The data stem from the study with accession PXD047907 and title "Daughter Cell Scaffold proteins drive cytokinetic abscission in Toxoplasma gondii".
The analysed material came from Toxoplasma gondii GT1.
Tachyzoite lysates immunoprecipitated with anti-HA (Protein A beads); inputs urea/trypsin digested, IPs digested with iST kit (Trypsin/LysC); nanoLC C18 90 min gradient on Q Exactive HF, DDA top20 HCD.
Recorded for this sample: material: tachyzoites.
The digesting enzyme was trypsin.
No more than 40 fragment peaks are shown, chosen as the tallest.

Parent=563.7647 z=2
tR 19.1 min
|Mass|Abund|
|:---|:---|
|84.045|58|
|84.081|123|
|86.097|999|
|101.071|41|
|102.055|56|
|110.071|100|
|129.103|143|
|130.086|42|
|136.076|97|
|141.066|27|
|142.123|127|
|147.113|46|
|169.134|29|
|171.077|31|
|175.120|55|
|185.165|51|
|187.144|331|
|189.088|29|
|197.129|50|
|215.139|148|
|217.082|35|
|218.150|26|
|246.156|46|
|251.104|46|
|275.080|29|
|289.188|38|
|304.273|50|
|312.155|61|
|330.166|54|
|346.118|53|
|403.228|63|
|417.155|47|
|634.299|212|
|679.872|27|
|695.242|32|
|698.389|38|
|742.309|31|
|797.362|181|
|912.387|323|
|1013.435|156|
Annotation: 147.113: y1, 218.150: y2, 289.188: y3, 403.228: y4, 634.299: y6, 797.362: y7, 912.387: y8, 1013.435: y9, 215.139: b2, 330.166: b3, 129.103: y1-H2O, 130.086: y1-NH3, 197.129: b2-H2O, 312.155: b3-H2O, 187.144: a2, 189.088: int(TD-CO), 217.082: int(TD), 275.080: int(C[+57.0215]N), 346.118: int(AC[+57.0215]N), 417.155: int(AC[+57.0215]NA), 84.081: immonium K-NH3, 86.097: immonium L/I, 136.076: immonium Y
Best candidate: ITDYAC[+57.0215]NAAK
Conf.: confident
PTMs: carbamidomethylation on C6
Monoisotopic mass: 1125.5125 Da
Mass error: +2.1 ppm
Bond coverage: 8 of 9
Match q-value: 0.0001